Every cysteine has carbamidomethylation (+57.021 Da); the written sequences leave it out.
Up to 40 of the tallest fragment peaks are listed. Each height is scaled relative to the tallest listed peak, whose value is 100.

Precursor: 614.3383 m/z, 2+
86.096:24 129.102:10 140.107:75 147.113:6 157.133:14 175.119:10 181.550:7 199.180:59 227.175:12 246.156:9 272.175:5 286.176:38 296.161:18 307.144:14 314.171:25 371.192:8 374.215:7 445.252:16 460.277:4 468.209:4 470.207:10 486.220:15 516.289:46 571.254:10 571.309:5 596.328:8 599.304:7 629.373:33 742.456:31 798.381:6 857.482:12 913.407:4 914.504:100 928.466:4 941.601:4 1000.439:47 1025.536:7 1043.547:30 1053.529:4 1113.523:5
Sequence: K[Propionyl]EGDLIAAQAR
Confidence: fairly high
Elemental formula: C52H90N16O18 | Monoisotopic mass: 1226.6619 Da | Matched intensity: 71% | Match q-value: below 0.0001 | Protein: Prelamin-A/C (LMNA, P02545) | Residues: 123-133 | Measured neutral mass: 1226.662 Da | Residues the ladder does not order: none
Peak labels:
914.504: y9
199.180: int. LI-CO
516.289: y5
286.176: a2
629.373: y6
742.456: y7
1043.547: y10
314.171: b2
86.096: Imm-L/I
296.161: b2-H2O
445.252: y4
486.220: b4
157.133: a1
227.175: int. LI
857.482: y8
175.119: y1
246.156: y2
371.192: b3
374.215: y3
599.304: b5
1025.536: y10-H2O
571.309: a5
468.209: b4-H2O

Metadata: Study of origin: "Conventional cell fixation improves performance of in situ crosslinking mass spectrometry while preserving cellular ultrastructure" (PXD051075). Species in the dataset: Escherichia coli and Homo sapiens. Sample conditions: strain: A549; material: cells; treatment: 4% formaldehyde fixation; dose: 1 mM labeling reagent; time: 30 min labeling; medium: Ham's F-12K with 10% FBS. The protein sample was treated with trypsin for digestion. Instrument: Orbitrap Eclipse, HCD.